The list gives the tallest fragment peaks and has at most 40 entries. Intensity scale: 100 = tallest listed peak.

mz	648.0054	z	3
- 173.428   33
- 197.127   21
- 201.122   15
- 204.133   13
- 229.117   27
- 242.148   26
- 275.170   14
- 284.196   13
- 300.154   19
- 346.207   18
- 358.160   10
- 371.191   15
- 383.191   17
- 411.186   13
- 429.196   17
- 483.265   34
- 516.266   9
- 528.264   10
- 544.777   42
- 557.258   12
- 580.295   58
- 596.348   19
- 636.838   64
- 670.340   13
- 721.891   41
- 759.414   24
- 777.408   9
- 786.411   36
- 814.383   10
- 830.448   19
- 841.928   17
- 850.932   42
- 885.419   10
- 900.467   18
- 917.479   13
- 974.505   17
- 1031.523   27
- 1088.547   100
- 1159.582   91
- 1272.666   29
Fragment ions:
* 201.122 = internal VE-CO
* 204.133 = y2
* 229.117 = internal VE
* 242.148 = b3
* 275.170 = y3
* 284.196 = internal GII
* 300.154 = internal AVE
* 346.207 = y4
* 358.160 = internal VEE
* 371.191 = b4
* 429.196 = internal AVEE
* 483.265 = y5
* 516.266 = y11++
* 544.777 = y12++
* 557.258 = b6
* 580.295 = y13++
* 596.348 = y6
* 636.838 = y14++
* 670.340 = b7
* 721.891 = y16++
* 759.414 = y7
* 777.408 = y17-H2O++
* 786.411 = y17++
* 830.448 = y8
* 841.928 = y18-H2O++
* 850.932 = y18++
* 900.467 = y19++
* 917.479 = y9
* 974.505 = y10
* 1031.523 = y11
* 1088.547 = y12
* 1159.582 = y13
* 1272.666 = y14
Sequences that fit:
#1 AAVEEGIIAGGGSAYIHAAGK, probability 99%
PTMs: none
Error: -0.6 ppm
Matched intensity: 89%
Backbone bonds with an ion: 18 of 20
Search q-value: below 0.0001
Source protein: Chaperonin GroEL (groL, C0CXN0)
Protein positions: 403-423
Species: [Clostridium] asparagiforme
Measured neutral mass: 1940.994 Da
Order taken from the database: G20-K21

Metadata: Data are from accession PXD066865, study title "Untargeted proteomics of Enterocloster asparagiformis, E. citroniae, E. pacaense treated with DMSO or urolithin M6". The sample: material: cell lysate; treatment: vehicle (DMSO); time: 4 h. Protease used: trypsin. The instrument in this experiment was Orbitrap Fusion.